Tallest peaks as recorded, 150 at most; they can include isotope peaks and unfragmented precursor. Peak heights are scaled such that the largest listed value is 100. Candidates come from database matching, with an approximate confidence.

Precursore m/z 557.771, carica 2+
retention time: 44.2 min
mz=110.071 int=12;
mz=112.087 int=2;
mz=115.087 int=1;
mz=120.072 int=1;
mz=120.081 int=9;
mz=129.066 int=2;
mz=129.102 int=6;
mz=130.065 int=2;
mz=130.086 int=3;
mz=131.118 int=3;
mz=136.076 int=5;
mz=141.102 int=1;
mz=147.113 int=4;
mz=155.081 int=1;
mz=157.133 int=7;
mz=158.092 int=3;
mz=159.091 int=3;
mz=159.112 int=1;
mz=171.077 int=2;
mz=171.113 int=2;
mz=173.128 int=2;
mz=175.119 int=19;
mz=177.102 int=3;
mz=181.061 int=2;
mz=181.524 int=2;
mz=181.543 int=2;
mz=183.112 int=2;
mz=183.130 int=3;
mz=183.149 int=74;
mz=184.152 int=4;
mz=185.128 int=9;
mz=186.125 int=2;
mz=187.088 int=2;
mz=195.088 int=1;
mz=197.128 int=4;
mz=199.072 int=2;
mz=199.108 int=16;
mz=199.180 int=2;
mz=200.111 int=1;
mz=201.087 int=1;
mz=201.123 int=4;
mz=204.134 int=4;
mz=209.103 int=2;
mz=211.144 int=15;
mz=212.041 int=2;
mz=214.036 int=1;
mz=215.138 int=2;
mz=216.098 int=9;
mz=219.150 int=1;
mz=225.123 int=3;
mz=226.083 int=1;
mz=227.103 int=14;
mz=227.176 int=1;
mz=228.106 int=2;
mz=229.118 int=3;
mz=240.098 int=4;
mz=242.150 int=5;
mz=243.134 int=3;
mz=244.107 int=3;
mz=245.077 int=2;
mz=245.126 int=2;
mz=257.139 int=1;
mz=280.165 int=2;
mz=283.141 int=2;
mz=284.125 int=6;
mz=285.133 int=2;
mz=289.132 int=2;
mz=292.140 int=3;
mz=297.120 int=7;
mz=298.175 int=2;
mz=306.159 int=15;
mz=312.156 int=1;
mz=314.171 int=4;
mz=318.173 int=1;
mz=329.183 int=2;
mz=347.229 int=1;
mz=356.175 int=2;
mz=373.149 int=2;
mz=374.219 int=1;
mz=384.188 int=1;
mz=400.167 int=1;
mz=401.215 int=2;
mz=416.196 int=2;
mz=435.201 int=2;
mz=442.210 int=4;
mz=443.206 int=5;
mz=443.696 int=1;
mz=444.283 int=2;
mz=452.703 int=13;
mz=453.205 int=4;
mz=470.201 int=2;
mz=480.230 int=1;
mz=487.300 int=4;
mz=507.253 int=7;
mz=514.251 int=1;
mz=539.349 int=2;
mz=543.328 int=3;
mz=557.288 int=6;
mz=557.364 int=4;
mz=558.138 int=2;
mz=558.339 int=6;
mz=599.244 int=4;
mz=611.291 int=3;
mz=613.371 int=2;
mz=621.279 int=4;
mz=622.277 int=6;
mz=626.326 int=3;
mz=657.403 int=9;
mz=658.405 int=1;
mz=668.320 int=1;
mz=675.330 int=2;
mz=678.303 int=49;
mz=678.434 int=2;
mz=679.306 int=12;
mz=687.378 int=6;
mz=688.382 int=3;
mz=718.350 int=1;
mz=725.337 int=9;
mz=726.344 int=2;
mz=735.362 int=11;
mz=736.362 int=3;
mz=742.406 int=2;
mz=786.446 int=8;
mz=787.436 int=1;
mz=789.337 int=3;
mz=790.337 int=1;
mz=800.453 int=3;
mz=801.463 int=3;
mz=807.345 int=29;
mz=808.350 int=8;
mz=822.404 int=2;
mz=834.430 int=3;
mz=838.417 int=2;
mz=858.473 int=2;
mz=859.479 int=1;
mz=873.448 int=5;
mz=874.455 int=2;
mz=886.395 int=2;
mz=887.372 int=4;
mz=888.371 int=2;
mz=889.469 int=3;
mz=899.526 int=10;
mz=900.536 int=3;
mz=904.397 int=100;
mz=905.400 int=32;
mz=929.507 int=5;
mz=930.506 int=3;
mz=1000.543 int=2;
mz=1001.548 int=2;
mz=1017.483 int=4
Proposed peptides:
#1 PLPEGWEMR: high, 99%
Mods: none
Formula: C50H75N13O14S
Protein: E3 ubiquitin-protein ligase Itchy (Itch, Q8C863)
Protein's organism: Mus musculus
Fragment ions: 175.119 (y1) | 306.159 (y2) | 435.201 (y3) | 621.279 (y4) | 678.303 (y5) | 807.345 (y6) | 904.397 (y7) | 452.703 (y7++) | 1017.483 (y8) | 211.144 (b2) | 158.092 (y1-NH3) | 289.132 (y2-NH3) | 789.337 (y6-H2O) | 886.395 (y7-H2O) | 887.372 (y7-NH3) | 443.696 (y7-H2O++) | 183.149 (a2) | 199.108 (int PE-CO) | 227.103 (int PE) | 244.107 (int GW) | 284.125 (int PEG) | 373.149 (int EGW) | 470.201 (int PEGW) | 599.244 (int PEGWE) | 112.087 (imm R-NH3) | 159.091 (imm W) | 184.152 (a2 iso1) | 200.111 (int PE-CO iso1) | 228.106 (int PE iso1) | 453.205 (y7++ iso1) | 679.306 (y5 iso1) | 790.337 (y6-H2O iso1) | 808.350 (y6 iso1) | 888.371 (y7-NH3 iso1) | 905.400 (y7 iso1)

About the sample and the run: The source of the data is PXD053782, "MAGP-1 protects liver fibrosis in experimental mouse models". Species of origin: Mus musculus. Sample details: material: liver extracellular matrix scaffold; genotype: wild type (Mfap2+/+ littermate); treatment: carbon tetrachloride (CCl4) injection; time: 8 weeks of CCl4; extract: decellularized insoluble matrix, in-solution digest. Digestion enzyme: trypsin. Run on LTQ Orbitrap Elite, fragmented with HCD.